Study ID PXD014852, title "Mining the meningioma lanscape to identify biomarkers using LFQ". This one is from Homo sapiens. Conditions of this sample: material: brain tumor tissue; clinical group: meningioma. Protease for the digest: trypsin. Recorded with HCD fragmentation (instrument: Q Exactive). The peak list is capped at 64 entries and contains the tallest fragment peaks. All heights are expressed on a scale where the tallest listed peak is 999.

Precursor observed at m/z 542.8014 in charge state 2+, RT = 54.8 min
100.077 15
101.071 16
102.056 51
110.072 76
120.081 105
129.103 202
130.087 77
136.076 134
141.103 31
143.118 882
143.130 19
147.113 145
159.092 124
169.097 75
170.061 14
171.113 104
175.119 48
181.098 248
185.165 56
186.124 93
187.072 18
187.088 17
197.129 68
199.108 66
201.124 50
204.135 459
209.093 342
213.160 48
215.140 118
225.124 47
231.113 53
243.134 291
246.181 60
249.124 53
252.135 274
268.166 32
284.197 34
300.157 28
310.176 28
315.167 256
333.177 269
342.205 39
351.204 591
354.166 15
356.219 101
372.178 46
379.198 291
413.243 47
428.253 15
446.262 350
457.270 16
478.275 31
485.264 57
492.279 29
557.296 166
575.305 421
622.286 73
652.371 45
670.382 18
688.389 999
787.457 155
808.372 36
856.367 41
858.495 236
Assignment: EPAVLELEGK (confidence 0.99)
Modifications: none; Calculated monoisotopic mass: 1083.5812 Da; Precursor mass error: +6.5 ppm; Matched intensity: 75%; Backbone bonds with an ion: 9 of 9; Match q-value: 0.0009; Protein: Adenylyl cyclase-associated protein 1 (CAP1, Q01518); Location: 318-327; Stretches of unproven order: none
Fragment assignments:
m/z 102.056: a1
m/z 129.103: y1-H2O
m/z 130.087: y1-NH3
m/z 141.103: internal PA-CO
m/z 143.118: internal AV-CO
m/z 147.113: y1
m/z 169.097: internal PA
m/z 171.113: internal AV
m/z 185.165: internal VL-CO
m/z 186.124: y2-H2O
m/z 187.072: internal EG
m/z 199.108: a2
m/z 204.135: y2
m/z 209.093: b2-H2O
m/z 213.160: internal VL
m/z 215.140: internal LE-CO
m/z 225.124: internal LE-H2O
m/z 243.134: internal LE
m/z 268.166: internal PAV
m/z 284.197: internal AVL
m/z 300.157: internal LEG
m/z 315.167: y3-H2O
m/z 333.177: y3
m/z 342.205: internal VLE
m/z 354.166: internal ELE-H2O
m/z 356.219: internal LEL
m/z 372.178: internal ELE
m/z 379.198: b4-H2O
m/z 413.243: internal AVLE
m/z 428.253: y4-H2O
m/z 446.262: y4
m/z 478.275: y9++
m/z 485.264: internal LELE
m/z 492.279: b5-H2O
m/z 557.296: y5-H2O
m/z 575.305: y5
m/z 670.382: y6-H2O
m/z 688.389: y6
m/z 787.457: y7
m/z 858.495: y8